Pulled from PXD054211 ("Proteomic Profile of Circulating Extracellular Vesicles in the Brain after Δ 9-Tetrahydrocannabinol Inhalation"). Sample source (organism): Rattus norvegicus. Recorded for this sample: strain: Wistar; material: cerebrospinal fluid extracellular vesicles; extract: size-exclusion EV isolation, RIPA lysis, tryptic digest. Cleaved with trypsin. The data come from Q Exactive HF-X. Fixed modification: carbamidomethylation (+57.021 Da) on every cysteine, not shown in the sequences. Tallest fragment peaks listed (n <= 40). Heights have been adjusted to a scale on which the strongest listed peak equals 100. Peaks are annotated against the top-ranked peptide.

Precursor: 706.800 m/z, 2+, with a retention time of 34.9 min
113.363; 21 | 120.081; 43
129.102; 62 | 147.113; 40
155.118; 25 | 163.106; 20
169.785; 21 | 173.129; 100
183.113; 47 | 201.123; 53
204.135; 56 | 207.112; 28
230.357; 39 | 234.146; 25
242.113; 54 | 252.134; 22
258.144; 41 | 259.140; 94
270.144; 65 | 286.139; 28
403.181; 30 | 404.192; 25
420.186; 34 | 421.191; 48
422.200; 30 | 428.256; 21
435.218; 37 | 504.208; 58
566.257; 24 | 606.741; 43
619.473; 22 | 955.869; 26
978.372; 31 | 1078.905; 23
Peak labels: 120.081 [immonium F]; 129.102 [y1-H2O]; 147.113 [y1]; 173.129 [a2]; 183.113 [b2-H2O]; 201.123 [b2]; 234.146 [y2]; 270.144 [b3-H2O]; 435.218 [b4]; 566.257 [y5]; 606.741 [y10++]; 978.372 [b8]
Rank 1: VTSFCDHMSNSK
Posterior probability: 99%
Modifications: only the fixed ones; Molecular formula: C57H89N17O21S2; Monoisotopic mass: 1411.5860 Da; Bonds covered: 6 of 11; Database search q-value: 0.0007; Protein: Complement C1q subcomponent subunit C (C1qc, P31722); Location: 189-200; Species: Rattus norvegicus; Neutral mass: 1411.585 Da